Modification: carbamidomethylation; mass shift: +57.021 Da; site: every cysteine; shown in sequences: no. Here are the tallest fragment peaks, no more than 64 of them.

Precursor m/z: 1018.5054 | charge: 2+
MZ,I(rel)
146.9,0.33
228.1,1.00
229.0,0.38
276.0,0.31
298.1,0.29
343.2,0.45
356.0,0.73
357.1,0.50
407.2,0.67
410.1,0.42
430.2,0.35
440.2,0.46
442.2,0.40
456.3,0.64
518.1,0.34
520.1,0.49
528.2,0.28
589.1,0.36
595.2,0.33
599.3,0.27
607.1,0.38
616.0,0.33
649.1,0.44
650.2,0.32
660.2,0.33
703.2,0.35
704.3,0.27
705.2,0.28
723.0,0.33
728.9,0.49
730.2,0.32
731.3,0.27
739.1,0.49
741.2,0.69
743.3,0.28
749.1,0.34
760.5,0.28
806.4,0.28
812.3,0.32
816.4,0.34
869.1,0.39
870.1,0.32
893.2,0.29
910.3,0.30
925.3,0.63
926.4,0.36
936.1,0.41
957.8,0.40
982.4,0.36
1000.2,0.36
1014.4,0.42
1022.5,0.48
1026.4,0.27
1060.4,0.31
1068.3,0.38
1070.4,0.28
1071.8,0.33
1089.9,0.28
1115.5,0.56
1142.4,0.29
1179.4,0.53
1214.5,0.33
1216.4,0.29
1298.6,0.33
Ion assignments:
m/z 146.9: y1+
m/z 356.0: b4+
m/z 407.2: y3+
m/z 520.1: y4+
m/z 649.1: y5+
m/z 1142.4: b11-H2O+
m/z 1179.4: y10+
Possible peptides:
1. GAINIDCITSDQVEIM(+15.99)LK [very likely]
Molecular formula: C85H146N22O31S2 | Calculated mass: 2034.9966 Da | Precursor mass error: -0.2 ppm | Share of listed intensity explained: 14% | Cleavages seen: 6 of 17 | Precursor neutral mass: 2034.996 Da

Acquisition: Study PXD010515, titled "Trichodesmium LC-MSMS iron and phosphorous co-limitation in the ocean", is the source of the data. The sample originates from Trichodesmium erythraeum IMS101. The sample: strain: IMS101. enzyme=trypsin. Tandem mass spectra were obtained on Orbitrap Fusion. Expect fragment mass errors of up to 0.5 m/z.